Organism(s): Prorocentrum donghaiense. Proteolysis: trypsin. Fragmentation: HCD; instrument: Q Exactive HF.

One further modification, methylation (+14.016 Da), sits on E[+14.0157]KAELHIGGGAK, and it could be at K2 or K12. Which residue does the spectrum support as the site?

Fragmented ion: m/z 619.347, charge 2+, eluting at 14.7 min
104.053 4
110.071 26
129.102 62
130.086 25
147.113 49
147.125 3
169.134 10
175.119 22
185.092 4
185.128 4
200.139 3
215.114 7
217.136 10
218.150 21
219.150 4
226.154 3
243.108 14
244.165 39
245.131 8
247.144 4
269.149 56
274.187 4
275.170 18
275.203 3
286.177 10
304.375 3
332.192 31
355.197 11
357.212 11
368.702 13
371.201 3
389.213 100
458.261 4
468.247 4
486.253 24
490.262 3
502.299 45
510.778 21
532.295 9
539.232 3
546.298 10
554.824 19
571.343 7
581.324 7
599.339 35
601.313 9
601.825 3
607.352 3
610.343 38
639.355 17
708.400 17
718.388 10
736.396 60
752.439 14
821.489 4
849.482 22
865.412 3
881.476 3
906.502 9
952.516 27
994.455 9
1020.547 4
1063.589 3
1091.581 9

K2 carries the modification: E[+14.0157]K[+14.0157]AELHIGGGAK. Compatible with y1 at 147.113, y5 at 389.213 and b6 at 736.396: K2. Not compatible: K12.

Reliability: 0.90
Annotation: 147.113 is y1, 218.150 is y2, 275.170 is y3, 332.192 is y4, 389.213 is y5, 502.299 is y6, 639.355 is y7, 752.439 is y8, 881.476 is y9, 952.516 is y10, 286.177 is b2, 357.212 is b3, 486.253 is b4, 599.339 is b5, 736.396 is b6, 368.702 is b6(2+), 849.482 is b7, 906.502 is b8, 1020.547 is b10, 510.778 is b10(2+), 1091.581 is b11, 546.298 is b11(2+), 129.102 is y1-H2O, 130.086 is y1-NH3, 200.139 is y2-H2O, 269.149 is b2-NH3, 468.247 is b4-H2O, 581.324 is b5-H2O, 718.388 is b6-H2O, 458.261 is a4, 571.343 is a5, 708.400 is a6, 821.489 is a7, 1063.589 is a11, 610.343 is precursor-H2O(2+), 243.108 is int(GGGA), 110.071 is imm H